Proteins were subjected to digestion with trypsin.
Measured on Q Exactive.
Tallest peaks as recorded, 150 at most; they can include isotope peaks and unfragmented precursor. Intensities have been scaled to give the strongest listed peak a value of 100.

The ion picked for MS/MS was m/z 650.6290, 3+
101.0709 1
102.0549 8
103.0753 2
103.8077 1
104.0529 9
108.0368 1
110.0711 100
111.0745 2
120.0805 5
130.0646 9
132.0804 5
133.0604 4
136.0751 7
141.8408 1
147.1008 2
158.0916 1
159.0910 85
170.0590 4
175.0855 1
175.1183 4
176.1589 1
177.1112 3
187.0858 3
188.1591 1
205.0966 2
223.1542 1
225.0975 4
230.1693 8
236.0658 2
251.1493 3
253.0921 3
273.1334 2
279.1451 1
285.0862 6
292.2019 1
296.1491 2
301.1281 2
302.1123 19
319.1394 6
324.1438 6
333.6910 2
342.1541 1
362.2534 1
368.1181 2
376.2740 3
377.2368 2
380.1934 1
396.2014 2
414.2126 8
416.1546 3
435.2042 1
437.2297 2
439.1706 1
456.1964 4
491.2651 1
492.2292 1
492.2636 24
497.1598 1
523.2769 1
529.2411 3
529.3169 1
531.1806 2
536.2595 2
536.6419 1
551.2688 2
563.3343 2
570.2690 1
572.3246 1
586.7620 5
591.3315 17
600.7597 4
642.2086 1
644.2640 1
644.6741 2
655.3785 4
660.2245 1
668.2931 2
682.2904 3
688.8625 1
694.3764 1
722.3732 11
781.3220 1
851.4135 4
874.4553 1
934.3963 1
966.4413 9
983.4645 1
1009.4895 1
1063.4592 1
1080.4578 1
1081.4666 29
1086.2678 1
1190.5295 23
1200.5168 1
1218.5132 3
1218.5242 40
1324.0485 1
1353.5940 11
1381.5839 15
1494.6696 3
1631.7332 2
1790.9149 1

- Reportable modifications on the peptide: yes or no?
  Yes, specifically a TMT 6/10/11-plex tag on the N-terminus.

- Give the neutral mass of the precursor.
  1948.865 Da, from (m/z − 1.00728) × 3.

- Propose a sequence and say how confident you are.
  [TMT6plex]-FDVMEDDHYIHWN, confident

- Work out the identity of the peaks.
  133.0604 is y1, 319.1394 is y2, 456.1964 is y3, 435.2042 is y6^2+, 377.2368 is b1, 492.2636 is b2, 591.3315 is b3, 722.3732 is b4, 851.4135 is b5, 966.4413 is b6, 1081.4666 is b7, 1218.5242 is b8, 1381.5839 is b9, 1494.6696 is b10, 1631.7332 is b11, 301.1281 is y2-18, 302.1123 is y2-17, 439.1706 is y3-17, 551.2688 is y4-18, 1063.4592 is b7-18, 1200.5168 is b8-18, 600.7597 is b8-18^2+, 682.2904 is b9-18^2+, 563.3343 is a3, 694.3764 is a4, 1190.5295 is a8, 1353.5940 is a9, 223.1542 is int(IH-28), 225.0975 is int(DH-28), 251.1493 is int(IH), 253.0921 is int(DH), 296.1491 is int(HW-28), 324.1438 is int(HW), 368.1181 is int(DDH), 414.2126 is int(HYI), 416.1546 is int(DHY), 437.2297 is int(IHW), 497.1598 is int(EDDH), 529.2411 is int(DHYI), 531.1806 is int(DDHY), 102.0549 is E immonium, 104.0529 is M immonium, 110.0711 is H immonium, 120.0805 is F immonium, 136.0751 is Y immonium, 159.0910 is W immonium, 230.1693 is whole tag, 111.0745 is H immonium 13C

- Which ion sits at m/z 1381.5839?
  The peak at m/z 1381.5839 comes from b9, that is, the first 9 residues (FDVMEDDHY), charge 1+.

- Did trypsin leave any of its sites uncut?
  Missed sites: 0.

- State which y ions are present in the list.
  y1, y2, y3 and y6.

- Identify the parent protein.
  CARD domain-containing protein (NEMVEDRAFT_v1g160179, A7RLM8), residues 463 to 475.